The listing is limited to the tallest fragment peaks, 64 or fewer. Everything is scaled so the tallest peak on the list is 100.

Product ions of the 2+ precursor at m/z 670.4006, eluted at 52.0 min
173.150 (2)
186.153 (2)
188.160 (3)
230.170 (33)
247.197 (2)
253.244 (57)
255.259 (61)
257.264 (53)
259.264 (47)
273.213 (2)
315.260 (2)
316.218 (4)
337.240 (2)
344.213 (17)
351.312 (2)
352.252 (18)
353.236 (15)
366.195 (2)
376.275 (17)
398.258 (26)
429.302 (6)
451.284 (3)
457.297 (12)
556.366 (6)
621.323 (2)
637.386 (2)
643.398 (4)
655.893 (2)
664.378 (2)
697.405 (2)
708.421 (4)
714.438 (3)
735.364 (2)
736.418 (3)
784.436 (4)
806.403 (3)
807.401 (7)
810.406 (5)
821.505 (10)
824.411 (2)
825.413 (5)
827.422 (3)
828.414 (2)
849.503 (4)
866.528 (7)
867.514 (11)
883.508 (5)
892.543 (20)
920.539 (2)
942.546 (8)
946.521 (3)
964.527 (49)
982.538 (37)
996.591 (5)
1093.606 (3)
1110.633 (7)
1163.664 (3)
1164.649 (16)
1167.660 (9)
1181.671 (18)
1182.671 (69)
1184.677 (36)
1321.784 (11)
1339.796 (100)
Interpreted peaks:
376.275,y1
697.405,y4
784.436,y5
883.508,y6
996.591,y7
344.213,b1
457.297,b2
556.366,b3
643.398,b4
714.438,b5
964.527,b7
946.521,b7-H2O
316.218,a1
429.302,a2
1339.796,precursor
230.170,tag ion
Peptide: [+229.1629]-NIVSALDK[+229.1629] + a sodium ion in place of a proton (+21.982 Da) (site open)
Certainty: 0.90
Could also be: none in contention
Neutral mass: 1338.787 Da

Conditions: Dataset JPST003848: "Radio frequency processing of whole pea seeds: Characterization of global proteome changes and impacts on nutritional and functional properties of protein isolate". This sample is of Lathyrus oleraceus subsp. oleraceus origin. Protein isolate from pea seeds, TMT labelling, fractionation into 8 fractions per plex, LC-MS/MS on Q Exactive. Sample conditions: material: seed protein isolate. The peptides come from proteins digested with trypsin. Measurements were performed with Q Exactive as the instrument.